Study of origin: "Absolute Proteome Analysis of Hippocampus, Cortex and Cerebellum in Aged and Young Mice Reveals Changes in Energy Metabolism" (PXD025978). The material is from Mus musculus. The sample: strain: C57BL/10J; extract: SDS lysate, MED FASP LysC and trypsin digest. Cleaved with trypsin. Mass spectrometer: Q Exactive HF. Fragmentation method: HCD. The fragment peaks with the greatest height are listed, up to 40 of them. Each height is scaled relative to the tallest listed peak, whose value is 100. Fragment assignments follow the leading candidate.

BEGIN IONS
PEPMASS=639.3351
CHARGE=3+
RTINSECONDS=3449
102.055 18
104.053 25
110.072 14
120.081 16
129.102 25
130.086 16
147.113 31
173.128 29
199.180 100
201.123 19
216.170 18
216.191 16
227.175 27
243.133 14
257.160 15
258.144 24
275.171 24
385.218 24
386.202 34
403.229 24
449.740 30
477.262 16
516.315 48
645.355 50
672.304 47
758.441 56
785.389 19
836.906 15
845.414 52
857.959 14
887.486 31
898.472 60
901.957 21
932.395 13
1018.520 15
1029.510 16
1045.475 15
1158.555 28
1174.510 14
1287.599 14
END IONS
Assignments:
147.113: y(1) +K
275.171: y(2) +Q
403.229: y(3) +Q
516.315: y(4) +I
645.355: y(5) +E
758.441: y(6) +L
887.486: y(7) +E
1018.520: y(8) +M
845.414: y(14)^2
901.957: y(15)^2 +L
227.175: b(2) +LL
898.472: b(8)
449.740: b(8)^2
1029.510: b(9) +M
1158.555: b(10) +E
129.102: y(1)-H2O
130.086: y(1)-NH3
257.160: y(2)-H2O
258.144: y(2)-NH3
385.218: y(3)-H2O
386.202: y(3)-NH3
836.906: y(14)-NH3^2
199.180: a(2)
243.133: internal-EL
102.055: imm(E)
104.053: imm(M)
Assignment: LLGRQQSDMELEIQQK
P(correct): 0.99
Formula: C80H138N24O28S
Calculated monoisotopic mass: 1914.9833 Da
Precursor error: +0.1 ppm
Explained intensity: 76%
Bonds covered: 10 of 15
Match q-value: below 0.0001
Source protein: Isoleucine--tRNA ligase, mitochondrial (Iars2, Q8BIJ6)
Organism: Mus musculus
Measured neutral mass: 1914.983 Da
Residues whose order the peaks leave open: G3-D8